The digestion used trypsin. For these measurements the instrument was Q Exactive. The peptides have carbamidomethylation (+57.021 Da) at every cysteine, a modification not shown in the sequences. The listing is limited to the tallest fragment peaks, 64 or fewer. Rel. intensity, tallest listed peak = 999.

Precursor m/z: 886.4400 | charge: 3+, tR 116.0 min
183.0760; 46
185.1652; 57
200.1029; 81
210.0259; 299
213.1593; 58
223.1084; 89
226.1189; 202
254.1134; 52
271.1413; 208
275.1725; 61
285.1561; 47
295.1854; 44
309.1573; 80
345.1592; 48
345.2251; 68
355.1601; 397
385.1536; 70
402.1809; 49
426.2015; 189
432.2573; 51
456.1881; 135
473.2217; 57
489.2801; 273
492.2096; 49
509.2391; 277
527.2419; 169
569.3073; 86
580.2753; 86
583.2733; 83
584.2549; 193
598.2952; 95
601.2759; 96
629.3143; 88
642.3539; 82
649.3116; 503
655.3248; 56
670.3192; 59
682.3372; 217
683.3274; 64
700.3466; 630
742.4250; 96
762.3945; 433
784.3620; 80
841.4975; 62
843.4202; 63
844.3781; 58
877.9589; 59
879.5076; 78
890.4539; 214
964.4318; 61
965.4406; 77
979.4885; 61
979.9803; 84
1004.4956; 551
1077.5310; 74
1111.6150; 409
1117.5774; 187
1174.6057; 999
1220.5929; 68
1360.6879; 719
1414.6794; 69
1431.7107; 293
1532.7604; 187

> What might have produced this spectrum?
QAAMAAGVPQEATAWGLNQLCGSGLR
Estimated probability: 99%
Alternative assignments: n/a

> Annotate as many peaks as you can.
- 183.08: b2-NH3
- 200.10: b2
- 226.12: internal PQ
- 254.11: b3-NH3
- 271.14: b3
- 285.16: internal GLN
- 345.16: internal AAMA
- 345.23: y3
- 355.16: internal PQE
- 385.15: b4-NH3
- 402.18: b4
- 426.20: internal PQEA
- 432.26: y4
- 456.19: b5-NH3
- 473.22: b5
- 489.28: y5
- 583.27: b7-H2O
- 584.25: b7-NH3
- 601.28: b7
- 649.31: y6
- 682.34: b8-H2O
- 683.33: b8-NH3
- 700.35: b8
- 762.39: y7
- 890.45: y8
- 979.49: y18²⁺
- 1004.50: y9
- 1117.58: y10
- 1174.61: y11
- 1220.59: y24-H2O²⁺
- 1360.69: y12
- 1414.68: y13-NH3
- 1431.71: y13
- 1532.76: y14

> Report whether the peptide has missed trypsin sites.
None were missed.

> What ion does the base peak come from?
That peak, m/z 1174.6057, is y11: the last 11 residues (GLNQLCGSGLR), charge 1+.

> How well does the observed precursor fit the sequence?
The calculated m/z equals 886.4356; accordingly, the error equals +5.0 ppm.